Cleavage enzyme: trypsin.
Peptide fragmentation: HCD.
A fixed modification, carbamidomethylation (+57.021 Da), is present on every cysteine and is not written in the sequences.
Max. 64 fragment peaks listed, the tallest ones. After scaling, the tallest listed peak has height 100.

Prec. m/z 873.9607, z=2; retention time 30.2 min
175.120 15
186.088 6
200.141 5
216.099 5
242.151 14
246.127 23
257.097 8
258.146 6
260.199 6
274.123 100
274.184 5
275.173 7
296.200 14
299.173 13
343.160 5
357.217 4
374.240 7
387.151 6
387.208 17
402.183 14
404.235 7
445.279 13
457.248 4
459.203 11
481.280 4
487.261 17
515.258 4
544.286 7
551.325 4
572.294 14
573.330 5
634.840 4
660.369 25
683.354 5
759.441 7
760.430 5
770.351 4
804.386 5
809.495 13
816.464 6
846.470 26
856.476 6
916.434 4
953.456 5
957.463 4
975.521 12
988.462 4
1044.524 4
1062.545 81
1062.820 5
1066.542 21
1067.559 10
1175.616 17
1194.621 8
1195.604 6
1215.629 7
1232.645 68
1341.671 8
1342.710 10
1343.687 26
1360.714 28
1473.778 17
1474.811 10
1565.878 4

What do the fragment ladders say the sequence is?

The 2+ precursor ion, m/z 873.9607, has neutral mass 1745.907 Da.

y series, read from the C-terminus, beginning at water plus a proton (19.018):
y2 260.199: +241.181 = a gap that fits K + L/I (order open)
y3 374.240: +114.041 = N
y4 445.279: +71.039 = A
y5 573.330: +128.051 = Q
y6 660.369: +87.039 = S
y7 759.441: +99.072 = V
y8 846.470: +87.029 = S
y9 975.521: +129.051 = E
y10 1062.545: +87.024 = S
y11 1175.616: +113.071 = L/I
y12 1232.645: +57.029 = G
y13 1360.714: +128.069 = Q
MH+ - last y ion: 386.20 = a stretch of undetermined residues

b series from the N-terminal end, starting value H+ (1.007):
b2 274.123: +273.116 = a gap that fits C(+57.02) + L/I, or S + W (order open)
b3 387.208: +113.085 = L/I
b4 515.258: +128.050 = Q
b5 572.294: +57.036 = G

The steps fix [273.116]LQGLSESVSQAN[241.181], where a mass stands for residues that they leave open. I and L are not distinguished.

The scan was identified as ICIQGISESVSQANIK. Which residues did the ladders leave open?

IC[+57.0215] accounts for the 273.116 gap (calc. 273.115).
IK accounts for the 241.181 gap (calc. 241.179).
Peptide mass: 1745.898 Da (calculated).

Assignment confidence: almost certain
Interpreted peaks:
- y_2, 260.20
- y_3, 374.24
- y_4, 445.28
- y_5, 573.33
- y_6, 660.37
- y_7, 759.44
- y_8, 846.47
- y_9, 975.52
- y_10, 1062.55
- y_11, 1175.62
- y_12, 1232.65
- y_13, 1360.71
- y_14, 1473.78
- b_2, 274.12
- b_3, 387.21
- b_4, 515.26
- b_5, 572.29
- b_9, 988.46
- y_3-17, 357.22
- y_10-18, 1044.52
- y_12-17, 1215.63
- y_13-18, 1342.71
- y_13-17, 1343.69
- a_2, 246.13
- int(QG), 186.09
- int(SQ), 216.10
- int(IQ), 242.15
- int(GIS), 258.15
- int(IQG), 299.17
- int(CIQ), 402.18
- int(CIQG), 459.20